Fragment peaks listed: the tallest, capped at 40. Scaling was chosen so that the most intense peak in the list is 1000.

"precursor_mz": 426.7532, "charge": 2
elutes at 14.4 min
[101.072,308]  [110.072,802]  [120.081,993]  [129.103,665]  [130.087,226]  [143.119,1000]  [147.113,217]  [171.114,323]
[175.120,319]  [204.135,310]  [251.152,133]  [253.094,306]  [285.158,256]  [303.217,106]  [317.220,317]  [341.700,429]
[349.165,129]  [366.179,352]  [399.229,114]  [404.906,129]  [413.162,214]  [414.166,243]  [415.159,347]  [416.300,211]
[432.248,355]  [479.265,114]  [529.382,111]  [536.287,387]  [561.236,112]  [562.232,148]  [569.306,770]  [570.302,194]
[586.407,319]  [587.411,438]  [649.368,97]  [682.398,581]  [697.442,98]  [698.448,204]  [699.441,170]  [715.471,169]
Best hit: GLLHDIGK - about even, 50%; alternatively GLLHDLGK - about even, 50%
I/L variants: identical fragment masses.
Precursor neutral mass: 851.492 Da
Assignments for the first candidate: 147.113 y1, 204.135 y2, 317.220 y3, 432.248 y4, 569.306 y5, 285.158 y5++, 682.398 y6, 341.700 y6++, 171.114 b2, 536.287 b5, 649.368 b6, 129.103 y1-H2O, 130.087 y1-NH3, 143.119 a2, 251.152 internal LH, 253.094 internal HD, 366.179 internal LHD, 479.265 internal LLHD, 110.072 imm(H)

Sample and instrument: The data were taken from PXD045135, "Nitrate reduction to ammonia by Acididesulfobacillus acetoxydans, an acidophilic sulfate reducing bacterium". The sample was sourced from Acididesulfobacillus acetoxydans. The protease used was trypsin. The measurements used Orbitrap Exploris 480 as the mass spectrometer and HCD for fragmentation.